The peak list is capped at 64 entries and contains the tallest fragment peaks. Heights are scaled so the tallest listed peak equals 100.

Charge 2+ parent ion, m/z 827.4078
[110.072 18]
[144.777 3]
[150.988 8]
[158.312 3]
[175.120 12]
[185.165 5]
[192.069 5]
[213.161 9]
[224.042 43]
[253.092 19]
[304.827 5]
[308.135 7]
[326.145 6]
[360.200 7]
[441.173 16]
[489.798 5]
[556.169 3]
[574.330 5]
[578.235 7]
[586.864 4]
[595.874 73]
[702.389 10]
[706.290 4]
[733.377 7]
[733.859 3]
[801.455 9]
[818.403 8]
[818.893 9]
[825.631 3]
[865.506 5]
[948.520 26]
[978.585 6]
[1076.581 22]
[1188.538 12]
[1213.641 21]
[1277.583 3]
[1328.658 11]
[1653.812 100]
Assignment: TSHDHQFVQTIANR [confident]
Modifications: none | Molecular formula: C70H108N24O23 | Precursor error: -0.5 ppm | Backbone bonds with an ion: 10 of 13 | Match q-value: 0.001
Explained peaks:
[110.072 18] <Imm-H>
[144.777 3] <unknown>
[150.988 8] <unknown>
[158.312 3] <unknown>
[175.120 12] <y1>
[185.165 5] <unknown>
[192.069 5] <unknown>
[213.161 9] <unknown>
[224.042 43] <unknown>
[253.092 19] <unknown>
[304.827 5] <unknown>
[308.135 7] <b3-H2O>
[326.145 6] <b3>
[360.200 7] <y3>
[441.173 16] <b4>
[489.798 5] <unknown>
[556.169 3] <unknown>
[574.330 5] <y5>
[578.235 7] <b5>
[586.864 4] <unknown>
[595.874 73] <unknown>
[702.389 10] <y6>
[706.290 4] <b6>
[733.377 7] <y12(2+)>
[733.859 3] <unknown>
[801.455 9] <y7>
[818.403 8] <precursor-H2O(2+)>
[818.893 9] <precursor-NH3(2+)>
[825.631 3] <unknown>
[865.506 5] <unknown>
[948.520 26] <y8>
[978.585 6] <unknown>
[1076.581 22] <y9>
[1188.538 12] <unknown>
[1213.641 21] <y10>
[1277.583 3] <b11-NH3>
[1328.658 11] <y11>
[1653.812 100] <precursor>

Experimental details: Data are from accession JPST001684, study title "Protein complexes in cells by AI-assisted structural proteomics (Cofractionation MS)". The sample was prepared from Bacillus subtilis subsp. subtilis str. 168. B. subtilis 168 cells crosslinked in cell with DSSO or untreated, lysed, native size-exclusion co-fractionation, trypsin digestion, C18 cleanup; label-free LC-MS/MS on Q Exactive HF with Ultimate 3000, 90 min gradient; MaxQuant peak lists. Sample conditions: strain: 168. Digestion was done with trypsin.